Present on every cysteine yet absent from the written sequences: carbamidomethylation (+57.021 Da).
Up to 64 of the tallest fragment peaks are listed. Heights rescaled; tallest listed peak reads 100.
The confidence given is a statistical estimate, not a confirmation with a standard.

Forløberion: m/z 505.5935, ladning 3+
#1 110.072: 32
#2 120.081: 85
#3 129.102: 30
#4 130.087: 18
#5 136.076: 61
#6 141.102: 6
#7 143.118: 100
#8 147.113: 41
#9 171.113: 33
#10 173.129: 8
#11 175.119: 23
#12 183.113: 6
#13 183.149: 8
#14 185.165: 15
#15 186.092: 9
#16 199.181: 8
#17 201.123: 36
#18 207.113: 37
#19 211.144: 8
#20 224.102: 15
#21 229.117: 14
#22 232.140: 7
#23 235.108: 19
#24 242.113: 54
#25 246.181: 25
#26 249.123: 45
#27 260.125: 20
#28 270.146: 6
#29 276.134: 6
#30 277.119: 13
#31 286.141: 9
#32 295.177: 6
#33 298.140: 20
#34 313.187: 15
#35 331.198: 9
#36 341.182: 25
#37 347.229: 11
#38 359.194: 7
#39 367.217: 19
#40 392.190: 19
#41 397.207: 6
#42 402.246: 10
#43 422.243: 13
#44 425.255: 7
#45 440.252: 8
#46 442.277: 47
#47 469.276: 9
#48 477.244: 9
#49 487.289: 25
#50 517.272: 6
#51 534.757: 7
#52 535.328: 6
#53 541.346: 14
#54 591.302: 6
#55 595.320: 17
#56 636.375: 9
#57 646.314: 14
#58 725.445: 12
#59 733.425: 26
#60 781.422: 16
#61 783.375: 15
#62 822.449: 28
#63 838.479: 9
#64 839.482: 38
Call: AYVLDGLHEDLNR, 98%
Modified residues: none | Error: +4.1 ppm | Matched intensity: 21% | Cleavages seen: 9 of 12 | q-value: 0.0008 | Taxon: Caenorhabditis elegans | Order not fixed by the main ion series: A1-Y2, G6-L7, L11-N12
Labelled peaks:
- 110.072: Imm-H
- 136.076: Imm-Y
- 175.119: y1
- 207.113: a2
- 235.108: b2
- 286.141: int(LDG)
- 392.190: y6^2
- 402.246: y3
- 477.244: y8^2
- 517.272: y4
- 534.757: y9^2
- 591.302: y10^2
- 646.314: y5
- 783.375: y6

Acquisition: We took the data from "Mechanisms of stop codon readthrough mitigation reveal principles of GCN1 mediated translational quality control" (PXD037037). The study's record names Caenorhabditis elegans and Homo sapiens. Protein digestion was performed with trypsin. Precursors were fragmented using HCD; instrument: Q Exactive HF.